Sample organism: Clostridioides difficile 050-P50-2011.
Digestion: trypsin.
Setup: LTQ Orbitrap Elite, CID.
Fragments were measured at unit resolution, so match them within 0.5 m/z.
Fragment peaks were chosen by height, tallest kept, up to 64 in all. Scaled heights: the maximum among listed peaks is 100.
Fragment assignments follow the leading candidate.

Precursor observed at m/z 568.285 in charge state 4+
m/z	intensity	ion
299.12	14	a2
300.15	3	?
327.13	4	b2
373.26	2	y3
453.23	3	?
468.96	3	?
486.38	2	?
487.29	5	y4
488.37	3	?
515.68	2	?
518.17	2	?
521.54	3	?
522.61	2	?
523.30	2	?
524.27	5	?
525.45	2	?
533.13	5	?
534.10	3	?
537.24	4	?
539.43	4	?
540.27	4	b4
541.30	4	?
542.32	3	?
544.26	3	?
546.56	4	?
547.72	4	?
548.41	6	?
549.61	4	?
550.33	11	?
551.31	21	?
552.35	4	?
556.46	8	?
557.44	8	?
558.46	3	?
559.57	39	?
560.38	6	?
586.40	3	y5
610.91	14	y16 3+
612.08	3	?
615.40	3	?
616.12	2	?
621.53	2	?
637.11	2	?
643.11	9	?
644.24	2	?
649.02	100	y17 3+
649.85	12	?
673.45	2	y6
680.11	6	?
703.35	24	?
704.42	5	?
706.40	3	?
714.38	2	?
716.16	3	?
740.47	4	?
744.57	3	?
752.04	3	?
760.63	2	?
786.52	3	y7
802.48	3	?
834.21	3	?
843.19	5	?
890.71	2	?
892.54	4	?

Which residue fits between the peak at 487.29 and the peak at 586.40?
A difference of 99.11 is observed; it matches valine (V), residue mass 99.07.

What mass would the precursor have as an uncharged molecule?
The m/z less the proton mass (1.00728), all multiplied by 4, is 2269.111 Da.

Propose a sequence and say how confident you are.
YYNVDKEEVTKDLSVNPEK, 0.99